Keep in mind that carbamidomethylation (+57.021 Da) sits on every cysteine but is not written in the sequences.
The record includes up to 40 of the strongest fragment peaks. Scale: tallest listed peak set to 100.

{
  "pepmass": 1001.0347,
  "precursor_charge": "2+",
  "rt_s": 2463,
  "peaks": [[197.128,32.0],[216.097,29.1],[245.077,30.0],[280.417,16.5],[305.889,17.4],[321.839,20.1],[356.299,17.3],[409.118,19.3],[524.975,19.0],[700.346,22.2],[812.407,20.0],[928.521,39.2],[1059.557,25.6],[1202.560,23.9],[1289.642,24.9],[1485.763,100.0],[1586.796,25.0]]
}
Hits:
#1 LTLSTPVTESGLNLSQGQR (confidence 0.60)
Annotated peaks: [(1059.56, "y10"), (1289.64, "y12"), (1485.76, "y14"), (1586.80, "y15"), (197.13, "b2-H2O"), (216.10, "internal SQ")]

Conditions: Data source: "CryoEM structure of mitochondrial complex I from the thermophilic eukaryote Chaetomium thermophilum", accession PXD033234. Taxonomy: Thermochaetoides thermophila. Sample conditions: material: purified mitochondrial complex I. Proteolytic enzyme: trypsin. MS instrument: Orbitrap Fusion Lumos | fragmentation: HCD.